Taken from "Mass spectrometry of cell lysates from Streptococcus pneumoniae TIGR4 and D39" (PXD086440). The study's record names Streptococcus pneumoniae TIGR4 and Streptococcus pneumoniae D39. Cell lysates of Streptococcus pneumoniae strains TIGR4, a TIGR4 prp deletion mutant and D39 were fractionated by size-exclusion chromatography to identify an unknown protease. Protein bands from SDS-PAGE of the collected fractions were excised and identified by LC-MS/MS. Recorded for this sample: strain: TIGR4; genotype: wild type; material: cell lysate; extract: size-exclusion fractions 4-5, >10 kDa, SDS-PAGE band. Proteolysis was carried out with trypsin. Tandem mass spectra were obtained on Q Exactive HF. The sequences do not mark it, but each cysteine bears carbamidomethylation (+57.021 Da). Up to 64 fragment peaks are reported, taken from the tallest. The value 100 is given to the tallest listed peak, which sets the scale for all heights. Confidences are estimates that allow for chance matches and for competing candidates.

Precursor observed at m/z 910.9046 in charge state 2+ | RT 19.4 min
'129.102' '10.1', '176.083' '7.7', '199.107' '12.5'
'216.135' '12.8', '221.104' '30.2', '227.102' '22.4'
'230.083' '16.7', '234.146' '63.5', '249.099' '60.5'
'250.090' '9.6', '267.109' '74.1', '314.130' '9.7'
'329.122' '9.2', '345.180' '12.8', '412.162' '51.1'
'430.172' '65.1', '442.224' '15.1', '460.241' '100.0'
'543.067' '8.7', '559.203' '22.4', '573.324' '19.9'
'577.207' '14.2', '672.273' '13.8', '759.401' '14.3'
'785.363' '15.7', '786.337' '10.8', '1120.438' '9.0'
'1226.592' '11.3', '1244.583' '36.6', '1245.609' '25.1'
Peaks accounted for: y_1-H2O at 129.10 | int PT at 199.11 | y_2-H2O at 216.14 | int PE at 227.10 | y_2 at 234.15 | b_2-H2O at 249.10 | b_2 at 267.11 | y_3-H2O at 345.18 | b_3-H2O at 412.16 | b_3 at 430.17 | y_4-H2O at 442.22 | y_4 at 460.24 | b_4-H2O at 559.20 | y_5 at 573.32 | b_4 at 577.21 | b_12-H2O++ at 672.27 | y_12-H2O at 1226.59
Proposed peptide: EHYM[+15.9949]PTSAEGELPESK (0.90)
Modified residues: oxidation on M4 | Precursor error: +0.7 ppm | Explained intensity: 74% | Cleavages seen: 6 of 15 | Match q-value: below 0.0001 | Observed mass: 1819.795 Da | Stretches of unproven order: E1-H2, P5-E11, P13-E14, S15-K16